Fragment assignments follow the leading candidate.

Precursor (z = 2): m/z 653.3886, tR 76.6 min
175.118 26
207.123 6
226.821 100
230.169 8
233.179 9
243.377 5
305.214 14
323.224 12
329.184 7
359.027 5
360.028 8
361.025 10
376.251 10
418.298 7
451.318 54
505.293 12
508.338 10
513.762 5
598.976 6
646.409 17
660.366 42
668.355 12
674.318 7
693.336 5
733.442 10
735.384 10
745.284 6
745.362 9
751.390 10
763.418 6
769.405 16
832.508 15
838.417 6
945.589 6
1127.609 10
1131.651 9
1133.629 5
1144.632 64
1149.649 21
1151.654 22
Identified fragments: 660.366 -> y6, 175.118 -> y1, 646.409 -> b3, 832.508 -> b5, 305.214 -> intact tag, 733.442 -> b4, 1131.651 -> b8, 418.298 -> b1, 945.589 -> b6
Peptide call: (tmtpro)-LLDSVIADR
Est. probability: 99%
Close rivals: nothing close
Mods: a TMTpro tag on the N-terminus; Chemical formula: C51[13C]7H101N13[15N]2O18; Theoretical neutral mass: 1304.7625 Da; Error: +0.1 ppm; Taxon: Bdellovibrio bacteriovorus

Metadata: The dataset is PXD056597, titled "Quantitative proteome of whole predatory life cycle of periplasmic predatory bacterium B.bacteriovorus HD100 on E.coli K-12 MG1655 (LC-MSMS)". Sample: Bdellovibrio bacteriovorus HD100. Proteins were proteolysed with trypsin. Spectrometer: Orbitrap Fusion Lumos.